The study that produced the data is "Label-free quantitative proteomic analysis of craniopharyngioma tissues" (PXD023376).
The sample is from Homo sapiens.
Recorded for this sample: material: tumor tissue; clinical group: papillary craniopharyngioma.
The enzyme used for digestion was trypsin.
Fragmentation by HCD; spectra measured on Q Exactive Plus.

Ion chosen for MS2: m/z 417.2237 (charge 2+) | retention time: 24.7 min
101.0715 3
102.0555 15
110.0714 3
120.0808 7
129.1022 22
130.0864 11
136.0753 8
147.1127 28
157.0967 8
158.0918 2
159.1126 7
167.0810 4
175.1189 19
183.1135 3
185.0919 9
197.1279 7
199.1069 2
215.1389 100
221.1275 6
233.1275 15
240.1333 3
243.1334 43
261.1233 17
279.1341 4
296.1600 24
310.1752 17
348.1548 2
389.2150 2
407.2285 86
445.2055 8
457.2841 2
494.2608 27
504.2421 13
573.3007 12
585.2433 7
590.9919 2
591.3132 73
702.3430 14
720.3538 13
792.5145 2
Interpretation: IEPSPYK (confidence 0.99)
Precursor mass error: -0.3 ppm; Share of listed intensity explained: 86%; Cleavages seen: 6 of 6; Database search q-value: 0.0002; Precursor neutral mass: 832.433 Da; Residues the ladder does not order: none
Assigned peaks:
101.0715 3 unassigned
102.0555 15 imm(E)
110.0714 3 unassigned
120.0808 7 unassigned
129.1022 22 y1-H2O
130.0864 11 y1-NH3
136.0753 8 imm(Y)
147.1127 28 y1
157.0967 8 internal PS-CO
158.0918 2 unassigned
159.1126 7 unassigned
167.0810 4 internal PS-H2O
175.1189 19 unassigned
183.1135 3 unassigned
185.0919 9 internal PS
197.1279 7 unassigned
199.1069 2 unassigned
215.1389 100 a2
221.1275 6 unassigned
233.1275 15 internal PY-CO
240.1333 3 unassigned
243.1334 43 b2
261.1233 17 internal PY
279.1341 4 unassigned
296.1600 24 y5++
310.1752 17 y2
348.1548 2 internal SPY
389.2150 2 y3-H2O
407.2285 86 y3
445.2055 8 internal PSPY
457.2841 2 unassigned
494.2608 27 y4
504.2421 13 unassigned
573.3007 12 y5-H2O
585.2433 7 unassigned
590.9919 2 unassigned
591.3132 73 y5
702.3430 14 y6-H2O
720.3538 13 y6
792.5145 2 unassigned